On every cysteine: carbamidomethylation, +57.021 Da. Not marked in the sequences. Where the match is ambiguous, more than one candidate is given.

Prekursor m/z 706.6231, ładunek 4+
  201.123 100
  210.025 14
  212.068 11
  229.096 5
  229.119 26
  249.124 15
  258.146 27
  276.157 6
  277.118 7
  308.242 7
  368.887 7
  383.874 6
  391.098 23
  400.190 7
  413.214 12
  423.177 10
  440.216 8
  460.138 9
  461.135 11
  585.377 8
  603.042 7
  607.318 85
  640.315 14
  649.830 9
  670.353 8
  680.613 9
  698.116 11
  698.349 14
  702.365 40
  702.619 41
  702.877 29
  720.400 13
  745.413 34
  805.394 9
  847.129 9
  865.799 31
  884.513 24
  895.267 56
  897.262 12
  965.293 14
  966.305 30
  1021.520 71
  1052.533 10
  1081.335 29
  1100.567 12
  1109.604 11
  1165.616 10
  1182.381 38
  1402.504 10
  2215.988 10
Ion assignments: 276.157 is y2+ +EK; 413.214 is y3+ +H; 607.318 is y5+ +PP; 720.400 is y6+ +I; 865.799 is y23+++; 229.096 is b2+ +NN; 423.177 is b4+ +GH; 1052.533 is b19++; 258.146 is y2-H2O+; 745.413 is y13-NH3++; 212.068 is b2-NH3+; 1100.567 is b20-NH3++; 702.365 is prec-NH3++++; 702.619 is prec-NH3++++ 13C
Putative peptide: NNGHLIEGDRPNRGEVVVFIPPHEK
Estimated probability: 90%
Other candidates: none close
PTMs: none | Mass error: +2.0 ppm | Matched intensity: 33% | Measured neutral mass: 2822.463 Da | Residues the ladder does not order: G3-H4, L5-F19, E24-K25

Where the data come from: Digestion of the proteins employed trypsin.